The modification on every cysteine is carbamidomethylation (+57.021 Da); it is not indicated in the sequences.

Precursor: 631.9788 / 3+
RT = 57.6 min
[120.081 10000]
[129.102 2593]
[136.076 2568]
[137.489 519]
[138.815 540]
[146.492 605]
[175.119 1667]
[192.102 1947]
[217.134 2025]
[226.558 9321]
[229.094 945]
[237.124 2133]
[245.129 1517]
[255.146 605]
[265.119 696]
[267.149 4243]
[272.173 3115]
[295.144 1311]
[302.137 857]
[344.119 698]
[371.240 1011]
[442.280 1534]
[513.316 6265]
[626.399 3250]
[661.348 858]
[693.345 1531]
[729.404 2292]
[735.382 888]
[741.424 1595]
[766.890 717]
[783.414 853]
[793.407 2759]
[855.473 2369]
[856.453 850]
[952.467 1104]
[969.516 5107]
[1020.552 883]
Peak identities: 175.119 y1, 793.407 y6, 693.345 y11²⁺, 766.890 y12²⁺, 265.119 b2, 729.404 y6-CH4SO, 661.348 y11-CH4SO²⁺, 237.124 a2, 302.137 internal-TEA, 120.081 Imm-F, 136.076 Imm-Y
Rank 1: YTPFTEAYKPQVFM(ox)R 90%
Modifications: oxidation on M14; Formula: C89H128N20O24S; Calculated mass: 1892.9131 Da; Precursor error: +0.8 ppm; Intensity explained: 32%; Bond coverage: 5 of 14; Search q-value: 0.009; Precursor neutral mass: 1892.915 Da
Likely also present: FFNNDIAAVPR/2 at m/z 632.33, with 272.173 y2, 295.144 b2, 371.240 y3, 442.280 y4, 513.316 y5, 626.399 y6, 741.424 y7, 855.473 y8, 969.516 y9

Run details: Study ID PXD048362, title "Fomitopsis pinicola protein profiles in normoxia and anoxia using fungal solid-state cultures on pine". Origin (species): Fomitopsis pinicola. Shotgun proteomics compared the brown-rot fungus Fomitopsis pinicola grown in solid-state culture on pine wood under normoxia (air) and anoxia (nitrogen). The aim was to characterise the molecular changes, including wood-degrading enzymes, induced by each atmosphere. Enzyme: trypsin. Run on Orbitrap Exploris 480.